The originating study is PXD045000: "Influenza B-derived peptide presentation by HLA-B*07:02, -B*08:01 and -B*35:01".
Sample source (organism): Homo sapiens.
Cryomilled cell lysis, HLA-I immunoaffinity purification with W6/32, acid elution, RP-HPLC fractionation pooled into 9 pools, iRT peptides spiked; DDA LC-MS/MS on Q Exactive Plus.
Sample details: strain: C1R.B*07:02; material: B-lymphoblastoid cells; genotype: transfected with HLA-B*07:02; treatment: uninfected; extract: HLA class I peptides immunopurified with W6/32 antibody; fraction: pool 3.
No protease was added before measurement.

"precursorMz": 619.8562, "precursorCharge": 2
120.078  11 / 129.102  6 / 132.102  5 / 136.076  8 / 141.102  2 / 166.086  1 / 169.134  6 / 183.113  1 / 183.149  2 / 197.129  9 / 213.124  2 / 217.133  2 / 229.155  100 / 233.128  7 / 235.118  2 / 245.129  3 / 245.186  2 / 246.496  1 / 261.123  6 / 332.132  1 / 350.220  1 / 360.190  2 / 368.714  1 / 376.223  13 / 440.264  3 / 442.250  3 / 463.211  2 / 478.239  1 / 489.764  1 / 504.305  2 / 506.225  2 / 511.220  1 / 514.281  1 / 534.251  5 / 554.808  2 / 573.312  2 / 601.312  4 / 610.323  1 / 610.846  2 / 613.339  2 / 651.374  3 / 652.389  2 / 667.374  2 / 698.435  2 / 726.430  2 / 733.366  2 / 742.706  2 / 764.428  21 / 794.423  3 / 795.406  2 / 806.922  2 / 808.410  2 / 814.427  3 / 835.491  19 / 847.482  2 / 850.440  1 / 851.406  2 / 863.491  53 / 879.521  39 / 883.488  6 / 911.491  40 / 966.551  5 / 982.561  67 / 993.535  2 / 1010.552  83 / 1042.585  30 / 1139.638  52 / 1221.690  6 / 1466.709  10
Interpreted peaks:
| m/z | ion |
|---|---|
| 132.102 | y1 |
| 136.076 | imm Y |
| 169.134 | a2 |
| 197.129 | b2 |
| 217.133 | internal FP-CO |
| 229.155 | y2 |
| 233.128 | internal PY-CO |
| 245.129 | internal FP |
| 261.123 | internal PY |
| 360.190 | b3 |
| 376.223 | y3 |
| 440.264 | y7(2+) |
| 504.305 | internal PRIH |
| 514.281 | internal PYPR |
| 610.846 | precursor-H2O(2+) |
| 651.374 | internal PRIHF |
| 698.435 | a6 |
| 726.430 | b6 |
| 835.491 | a7 |
| 863.491 | b7 |
| 879.521 | y7 |
| 982.561 | a8 |
| 993.535 | b8-NH3 |
| 1010.552 | b8 |
| 1042.585 | y8 |
| 1139.638 | y9 |
Proposed sequence: VPYPRIHFPL, probability 0.99
Modified residues: none; Error: +0.6 ppm; Matched intensity: 75%; Observed mass: 1237.698 Da; Order taken from the database: P4-I6